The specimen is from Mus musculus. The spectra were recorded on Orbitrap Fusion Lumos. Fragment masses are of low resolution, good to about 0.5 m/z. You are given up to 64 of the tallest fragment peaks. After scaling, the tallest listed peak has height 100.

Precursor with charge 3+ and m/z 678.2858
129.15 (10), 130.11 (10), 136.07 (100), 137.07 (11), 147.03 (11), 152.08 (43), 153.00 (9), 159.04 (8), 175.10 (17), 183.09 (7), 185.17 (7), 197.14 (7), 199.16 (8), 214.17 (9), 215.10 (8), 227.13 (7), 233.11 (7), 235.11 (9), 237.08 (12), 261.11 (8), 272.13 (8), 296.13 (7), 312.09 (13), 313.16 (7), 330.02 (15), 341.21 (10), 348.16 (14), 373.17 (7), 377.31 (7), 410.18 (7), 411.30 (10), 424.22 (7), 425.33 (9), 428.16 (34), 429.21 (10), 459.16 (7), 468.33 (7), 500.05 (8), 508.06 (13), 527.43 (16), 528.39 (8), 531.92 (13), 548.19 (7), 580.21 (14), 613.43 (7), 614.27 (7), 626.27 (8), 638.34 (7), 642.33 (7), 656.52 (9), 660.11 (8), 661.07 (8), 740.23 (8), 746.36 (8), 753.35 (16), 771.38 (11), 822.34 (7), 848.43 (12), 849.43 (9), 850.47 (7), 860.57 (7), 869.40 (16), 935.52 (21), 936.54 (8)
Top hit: RGS[Phospho]MNNEMLS[Phospho]PEVGPVR
Conf.: very strong, 99%
Mods: phosphorylation on S3 and phosphorylation on S10 | Elemental formula: C76H131N25O32P2S2 | Calculated monoisotopic mass: 2031.8309 Da | Explained intensity: 33% | Bonds covered: 9 of 16 | From protein: Membrane-associated phosphatidylinositol transfer protein 1 (Pitpnm1, O35954) | Protein positions: 591-607 | Taxon: Mus musculus | Measured neutral mass: 2031.836 Da
Peak assignments:
129.15 10 a1
130.11 10 n/a
136.07 100 n/a
137.07 11 n/a
147.03 11 n/a
152.08 43 n/a
153.00 9 n/a
159.04 8 n/a
175.10 17 y1
183.09 7 n/a
185.17 7 n/a
197.14 7 b2-NH3
199.16 8 n/a
214.17 9 b2
215.10 8 n/a
227.13 7 n/a
233.11 7 n/a
235.11 9 n/a
237.08 12 n/a
261.11 8 n/a
272.13 8 n/a
296.13 7 n/a
312.09 13 n/a
313.16 7 n/a
330.02 15 n/a
341.21 10 n/a
348.16 14 n/a
373.17 7 n/a
377.31 7 y7++
410.18 7 y4-H2O
411.30 10 y4-NH3
424.22 7 n/a
425.33 9 n/a
428.16 34 y4
429.21 10 y4 isotope
459.16 7 n/a
468.33 7 y9-H3PO4++
500.05 8 n/a
508.06 13 n/a
527.43 16 y5
528.39 8 y5 isotope
531.92 13 n/a
548.19 7 n/a
580.21 14 n/a
613.43 7 n/a
614.27 7 n/a
626.27 8 b5
638.34 7 n/a
642.33 7 b6-H3PO4
656.52 9 y6
660.11 8 n/a
661.07 8 n/a
740.23 8 b6
746.36 8 n/a
753.35 16 y7
771.38 11 b7-H3PO4
822.34 7 y8-H3PO4
848.43 12 n/a
849.43 9 n/a
850.47 7 n/a
860.57 7 n/a
869.40 16 b7
935.52 21 y9-H3PO4
936.54 8 y9-H3PO4 isotope